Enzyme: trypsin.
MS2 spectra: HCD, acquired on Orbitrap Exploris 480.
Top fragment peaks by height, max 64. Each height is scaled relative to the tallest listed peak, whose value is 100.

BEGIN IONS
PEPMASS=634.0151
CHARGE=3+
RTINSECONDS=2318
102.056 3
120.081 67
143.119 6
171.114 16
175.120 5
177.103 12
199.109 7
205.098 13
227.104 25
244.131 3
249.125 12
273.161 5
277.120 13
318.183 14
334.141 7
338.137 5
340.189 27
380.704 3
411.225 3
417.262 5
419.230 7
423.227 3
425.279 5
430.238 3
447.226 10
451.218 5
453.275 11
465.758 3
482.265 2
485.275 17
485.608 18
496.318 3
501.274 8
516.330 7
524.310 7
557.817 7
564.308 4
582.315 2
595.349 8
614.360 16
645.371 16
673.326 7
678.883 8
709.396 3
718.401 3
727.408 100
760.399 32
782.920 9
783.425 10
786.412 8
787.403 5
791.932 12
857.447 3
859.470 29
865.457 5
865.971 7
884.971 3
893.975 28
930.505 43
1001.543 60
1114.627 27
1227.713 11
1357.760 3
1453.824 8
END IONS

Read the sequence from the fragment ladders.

Precursor m/z = 634.0151, charge = 3+, neutral mass = 1899.023 Da.

From a start of water plus a proton (19.018), the y ions read from the C-terminal end:
y1 175.120: +156.102 = R
y3 417.262: +242.142 = a gap, perhaps E + L/I, or K + N
y4 516.330: +99.068 = V
y5 645.371: +129.041 = E
y6 760.399: +115.028 = D
y7 859.470: +99.071 = V
y8 930.505: +71.035 = A
y9 1001.543: +71.038 = A
y10 1114.627: +113.084 = L/I
y11 1227.713: +113.086 = L/I
Whole peptide (MH+) minus the last y ion: 672.32 = an unassigned stretch

b fragments, read from the N-terminus, starting with one proton (1.007):
b2 171.114: +170.107 = a gap, perhaps A + V, or G + L/I
b3 318.183: +147.069 = F
b4 447.226: +129.043 = E
b6 673.326: +226.100 = a gap, perhaps E + P
b7 786.412: +113.086 = L/I

Reading, N- to C-terminus: (170.107 Da)FE(226.100 Da)LLAAVDEV(242.142 Da)R (unresolved stretches are given as masses). Mass does not tell L from I, so L stands for either.

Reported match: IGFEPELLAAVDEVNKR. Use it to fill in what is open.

IG accounts for the 170.107 gap (calc. 170.106).
PE accounts for the 226.100 gap (calc. 226.095).
NK accounts for the 242.142 gap (calc. 242.138).
Peptide mass: 1899.010 Da (calculated).

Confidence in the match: 99%
Explained peaks: immonium E at 102.056; immonium F at 120.081; a_2+ at 143.119; b_2+ at 171.114; y_1+ at 175.120; internal GF-CO at 177.103; internal EP-CO at 199.109; internal GF at 205.098; internal EP at 227.104; internal FE-CO at 249.125; internal FE at 277.120; b_3+ at 318.183; internal GFE at 334.141; internal PEL at 340.189; y_6++ at 380.704; y_3+ at 417.262; a_4+ at 419.230; y_7++ at 430.238; b_4+ at 447.226; internal PELL at 453.275; y_8++ at 465.758; y_9++ at 501.274; y_4+ at 516.330; internal PELLA at 524.310; y_10++ at 557.817; internal PELLAA at 595.349; y_11++ at 614.360; y_5+ at 645.371; b_6+ at 673.326; y_12++ at 678.883; y_13-H2O++ at 718.401; y_13++ at 727.408; y_6+ at 760.399; y_14-H2O++ at 782.920; y_14-H2O++ 13C at 783.425; b_7+ at 786.412; y_14++ at 791.932; y_7+ at 859.470; y_15++ at 865.457; y_16-H2O++ at 884.971; y_16++ at 893.975; y_8+ at 930.505; y_9+ at 1001.543; y_10+ at 1114.627; y_11+ at 1227.713